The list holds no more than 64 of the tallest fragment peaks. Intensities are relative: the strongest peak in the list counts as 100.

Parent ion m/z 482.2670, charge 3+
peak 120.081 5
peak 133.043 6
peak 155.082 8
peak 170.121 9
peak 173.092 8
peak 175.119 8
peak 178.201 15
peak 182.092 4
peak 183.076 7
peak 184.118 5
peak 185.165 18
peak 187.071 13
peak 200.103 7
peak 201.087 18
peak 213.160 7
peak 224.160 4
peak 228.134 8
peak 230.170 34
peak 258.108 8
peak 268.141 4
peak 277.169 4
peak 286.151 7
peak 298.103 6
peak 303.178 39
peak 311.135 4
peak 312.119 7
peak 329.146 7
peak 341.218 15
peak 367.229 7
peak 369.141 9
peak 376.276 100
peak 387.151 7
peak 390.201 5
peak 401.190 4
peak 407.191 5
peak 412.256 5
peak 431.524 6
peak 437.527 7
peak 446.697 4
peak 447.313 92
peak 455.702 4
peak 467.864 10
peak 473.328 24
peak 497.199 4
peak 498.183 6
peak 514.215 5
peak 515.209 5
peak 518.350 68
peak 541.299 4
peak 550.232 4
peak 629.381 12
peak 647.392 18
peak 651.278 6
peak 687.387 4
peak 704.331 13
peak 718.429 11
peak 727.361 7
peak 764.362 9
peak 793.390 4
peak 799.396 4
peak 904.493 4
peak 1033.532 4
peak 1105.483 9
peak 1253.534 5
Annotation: int AE-CO 173.092; int AE-H2O 183.076; a2+ 185.165; int EG 187.071; int QA 200.103; int AE 201.087; b2+ 213.160; y2++ 224.160; int VQ 228.134; intact tag 230.170; int AEG 258.108; int QAE-H2O 311.135; int QAE 329.146; b3+ 341.218; y1+ 376.276; int AEGE 387.151; b4+ 412.256; y2+ 447.313; y3+ 518.350; b5+ 541.299; y4-H2O+ 629.381; y4+ 647.392; y5+ 718.429; b7+ 727.361; y7+ 904.493; y8+ 1033.532
Peptide candidates: {"IVQAEGEAEAAK[TMT6plex]": 0.99}
Modifications: a TMT 6/10/11-plex tag on K12 | Elemental formula: C59[13C]4H106N15[15N]O22 | Calculated monoisotopic mass: 1443.7772 Da | Explained intensity: 63% | Backbone bonds with an ion: 9 of 11 | Taxon: Mus musculus

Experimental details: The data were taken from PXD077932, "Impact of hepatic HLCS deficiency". The biological material was derived from Mus musculus. Experimental condition: run type: fraction series; material: liver; genotype: Hlcs floxed; time: 24 h fasted; tmt mix: eGFP-injected control and iCre-injected Hlcs liver knockout; fraction: 3. Digestion protease: trypsin. Run on Orbitrap Fusion Lumos, fragmented with HCD.